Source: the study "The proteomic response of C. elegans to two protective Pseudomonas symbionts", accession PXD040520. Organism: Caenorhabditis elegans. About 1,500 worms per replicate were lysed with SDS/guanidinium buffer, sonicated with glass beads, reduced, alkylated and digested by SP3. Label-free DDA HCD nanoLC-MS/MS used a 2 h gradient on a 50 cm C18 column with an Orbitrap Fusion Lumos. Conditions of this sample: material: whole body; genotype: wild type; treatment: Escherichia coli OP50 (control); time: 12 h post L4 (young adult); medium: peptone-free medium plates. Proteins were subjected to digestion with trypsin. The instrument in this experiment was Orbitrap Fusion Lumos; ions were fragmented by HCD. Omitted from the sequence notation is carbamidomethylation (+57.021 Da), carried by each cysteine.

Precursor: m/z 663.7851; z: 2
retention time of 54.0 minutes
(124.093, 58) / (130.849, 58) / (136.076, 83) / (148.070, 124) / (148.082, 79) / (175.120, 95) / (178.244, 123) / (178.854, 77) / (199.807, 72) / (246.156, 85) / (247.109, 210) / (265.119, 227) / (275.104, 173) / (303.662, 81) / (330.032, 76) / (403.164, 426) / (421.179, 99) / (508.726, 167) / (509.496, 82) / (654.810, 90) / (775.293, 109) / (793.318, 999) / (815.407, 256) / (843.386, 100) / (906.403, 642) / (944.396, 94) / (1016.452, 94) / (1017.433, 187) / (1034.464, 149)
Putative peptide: EYQIECEEAR - 99%
Modified residues: only the fixed ones
Chemical formula: C54H83N15O22S
Theoretical neutral mass: 1325.5558 Da
Error: -0.1 ppm
Backbone bonds with an ion: 5 of 9
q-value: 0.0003
Source protein: Myosin-11 (nmy-1, Q20641)
Organism: Caenorhabditis elegans
Measured neutral mass: 1325.556 Da
Order not shown by the fragments: E1-Y2, E5-E8
Peak assignments: immonium Y at 136.076; y1 at 175.120; y2 at 246.156; a2 at 265.119; b2-H2O at 275.104; b3-H2O at 403.164; y8-H2O^2 at 508.726; y6 at 793.318; y7 at 906.403; y8-H2O at 1016.452; y8-NH3 at 1017.433; y8 at 1034.464